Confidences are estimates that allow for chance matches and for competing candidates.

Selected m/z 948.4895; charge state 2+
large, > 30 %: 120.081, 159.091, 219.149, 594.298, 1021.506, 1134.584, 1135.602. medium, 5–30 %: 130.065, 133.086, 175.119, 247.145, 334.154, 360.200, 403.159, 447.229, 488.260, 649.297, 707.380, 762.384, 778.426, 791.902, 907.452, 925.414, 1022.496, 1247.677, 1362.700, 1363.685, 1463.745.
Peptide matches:
* VFWTDIINEAIFSANR (99%)
Elemental formula: C88H130N22O25 | Calculated monoisotopic mass: 1894.9577 Da | Source protein: Low-density lipoprotein receptor (LDLR, P01130) | Location: 618-633 | Precursor neutral mass: 1894.964 Da | Order not fixed by the main ion series: V1-F2, A14-N15
Peak identities: F immonium at 120.081, W immonium at 159.091, y1 at 175.119, a2 at 219.149, b2 at 247.145, internal-FW at 334.154, y3 at 360.200, internal-WTD at 403.159, y4 at 447.229, y5 at 594.298, b5 at 649.297, y6 at 707.380, b6 at 762.384, y7 at 778.426, y8 at 907.452, y9 at 1021.506, y10 at 1134.584, y11 at 1247.677, y12 at 1362.700, y13 at 1463.745

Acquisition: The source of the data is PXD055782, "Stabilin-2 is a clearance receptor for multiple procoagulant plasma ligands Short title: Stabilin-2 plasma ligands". The sample originates from Homo sapiens. Sample details: material: cultured cells incubated with human plasma; treatment: human plasma and biotin (TurboID proximity labeling); extract: streptavidin pull-down of biotinylated proteins. Digestion of the proteins employed trypsin. Instrument: Q Exactive, HCD.